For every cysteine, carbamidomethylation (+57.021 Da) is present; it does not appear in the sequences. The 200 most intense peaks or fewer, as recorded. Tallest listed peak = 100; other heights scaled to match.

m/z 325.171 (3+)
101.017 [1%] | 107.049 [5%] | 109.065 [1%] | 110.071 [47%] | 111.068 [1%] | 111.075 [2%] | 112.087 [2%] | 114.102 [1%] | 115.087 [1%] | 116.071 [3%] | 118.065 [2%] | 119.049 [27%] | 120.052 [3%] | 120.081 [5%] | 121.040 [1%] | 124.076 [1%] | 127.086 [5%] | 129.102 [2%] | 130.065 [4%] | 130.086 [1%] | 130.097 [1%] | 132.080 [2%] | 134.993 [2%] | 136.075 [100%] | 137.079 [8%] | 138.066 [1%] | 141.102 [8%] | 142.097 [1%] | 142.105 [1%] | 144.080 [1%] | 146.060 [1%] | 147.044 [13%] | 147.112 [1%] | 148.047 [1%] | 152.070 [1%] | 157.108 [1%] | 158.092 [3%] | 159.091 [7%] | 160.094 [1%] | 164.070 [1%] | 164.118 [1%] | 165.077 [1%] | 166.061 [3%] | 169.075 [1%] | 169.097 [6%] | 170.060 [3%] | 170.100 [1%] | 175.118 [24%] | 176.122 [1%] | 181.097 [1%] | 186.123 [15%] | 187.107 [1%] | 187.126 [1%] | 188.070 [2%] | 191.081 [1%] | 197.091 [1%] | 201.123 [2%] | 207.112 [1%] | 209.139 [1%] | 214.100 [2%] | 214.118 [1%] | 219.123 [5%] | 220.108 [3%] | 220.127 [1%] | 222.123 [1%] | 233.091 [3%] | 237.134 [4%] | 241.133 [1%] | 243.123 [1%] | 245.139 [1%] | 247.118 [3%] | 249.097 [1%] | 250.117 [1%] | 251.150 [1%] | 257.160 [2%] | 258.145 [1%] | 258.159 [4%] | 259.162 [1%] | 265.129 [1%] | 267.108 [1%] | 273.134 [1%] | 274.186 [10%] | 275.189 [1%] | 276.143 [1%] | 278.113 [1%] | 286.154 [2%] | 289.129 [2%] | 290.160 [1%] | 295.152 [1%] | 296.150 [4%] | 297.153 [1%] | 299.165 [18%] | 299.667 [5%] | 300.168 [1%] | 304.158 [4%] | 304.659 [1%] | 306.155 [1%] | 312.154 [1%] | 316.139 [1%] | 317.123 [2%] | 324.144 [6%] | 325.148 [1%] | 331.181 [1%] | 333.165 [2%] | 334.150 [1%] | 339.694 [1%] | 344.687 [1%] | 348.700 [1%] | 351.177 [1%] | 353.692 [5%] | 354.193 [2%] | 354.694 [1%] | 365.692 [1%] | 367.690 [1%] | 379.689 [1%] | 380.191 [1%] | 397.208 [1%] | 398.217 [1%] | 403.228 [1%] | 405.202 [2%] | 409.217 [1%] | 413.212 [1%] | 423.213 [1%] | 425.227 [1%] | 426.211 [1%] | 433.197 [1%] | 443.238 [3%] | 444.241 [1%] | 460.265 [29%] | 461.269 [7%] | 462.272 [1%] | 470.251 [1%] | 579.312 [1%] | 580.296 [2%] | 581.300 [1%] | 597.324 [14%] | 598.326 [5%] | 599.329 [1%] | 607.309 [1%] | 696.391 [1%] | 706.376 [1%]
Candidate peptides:
1) YNVHWVR	99%
Mods: none | Chemical formula: C46H64N14O10 | Calculated mass: 972.4930 Da | Share of listed intensity explained: 65% | Backbone bonds with an ion: 5 of 6 | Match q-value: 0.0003 | Residues whose order the peaks leave open: Y1-N2
What each peak is: imm Y 136.075 | imm H 110.071 | y3+ 460.265 | y1+ 175.118 | y4++ 299.165 | int(NV-CO) 186.123 | y4+ 597.324 | y2+ 274.186 | imm Y isotope 137.079 | y3+ isotope 461.269 | imm W 159.091 | int(HW) 324.144 | y4+ isotope 598.326 | y4++ isotope 299.667 | int(WV-CO) 258.159 | int(VH) 237.134 | int(HW-CO) 296.150 | y1-NH3+ 158.092 | y3-NH3+ 443.238 | imm H isotope 111.075 | y2-NH3+ 257.160 | imm R-NH3 112.087 | int(WV) 286.154 | y4-NH3+ 580.296 | y4++ 2nd isotope 300.168 | int(HW) isotope 325.148 | int(VH-CO) 209.139 | int(NV-CO) isotope 187.126 | y3-NH3++ 222.123 | int(VHW) 423.213 | y5++ 348.700 | y3+ 2nd isotope 462.272 | y1+ isotope 176.122 | int(NVH) 351.177 | y1-H2O+ 157.108 | y2+ isotope 275.189 | y4-NH3+ isotope 581.300 | int(HW-CO) isotope 297.153 | y5+ 696.391 | y4+ 2nd isotope 599.329 | y6-NH3++ 397.208 | int(WV-CO) isotope 259.162 | a2+ 250.117 | y3-NH3+ isotope 444.241 | b2+ 278.113 | y4-H2O+ 579.312 | imm W isotope 160.094 | int(NV) 214.118

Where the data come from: The sample was sourced from Rattus norvegicus. Sample conditions: method: nanoLC-MS/MS, data-dependent acquisition, label-free. The digestion used trypsin.